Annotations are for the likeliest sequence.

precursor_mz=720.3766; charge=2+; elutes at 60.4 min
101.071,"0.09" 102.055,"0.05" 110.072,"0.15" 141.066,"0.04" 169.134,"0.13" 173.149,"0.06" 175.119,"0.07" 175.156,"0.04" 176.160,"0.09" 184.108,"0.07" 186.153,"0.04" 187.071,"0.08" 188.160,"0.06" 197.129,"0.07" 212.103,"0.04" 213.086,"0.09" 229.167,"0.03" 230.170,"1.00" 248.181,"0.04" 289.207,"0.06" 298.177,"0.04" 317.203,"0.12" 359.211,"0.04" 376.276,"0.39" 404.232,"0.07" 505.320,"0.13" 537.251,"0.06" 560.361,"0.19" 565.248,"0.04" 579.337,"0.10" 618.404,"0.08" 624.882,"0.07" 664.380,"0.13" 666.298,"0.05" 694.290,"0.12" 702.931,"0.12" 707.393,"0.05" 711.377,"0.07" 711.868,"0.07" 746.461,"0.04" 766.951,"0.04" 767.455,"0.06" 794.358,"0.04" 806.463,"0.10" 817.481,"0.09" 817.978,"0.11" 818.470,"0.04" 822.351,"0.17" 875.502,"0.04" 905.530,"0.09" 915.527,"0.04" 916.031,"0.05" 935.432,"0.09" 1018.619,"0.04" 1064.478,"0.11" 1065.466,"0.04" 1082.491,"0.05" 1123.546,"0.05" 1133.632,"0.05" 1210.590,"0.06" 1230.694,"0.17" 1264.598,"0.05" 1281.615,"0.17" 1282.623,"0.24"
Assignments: none
Ranking: no peptide assigned
Observed mass: 1438.739 Da

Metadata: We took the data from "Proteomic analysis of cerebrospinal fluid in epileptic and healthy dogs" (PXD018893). The sample originates from Canis lupus familiaris. Recorded for this sample: material: cerebrospinal fluid. Digestion: trypsin. Instrument | Q Exactive Plus.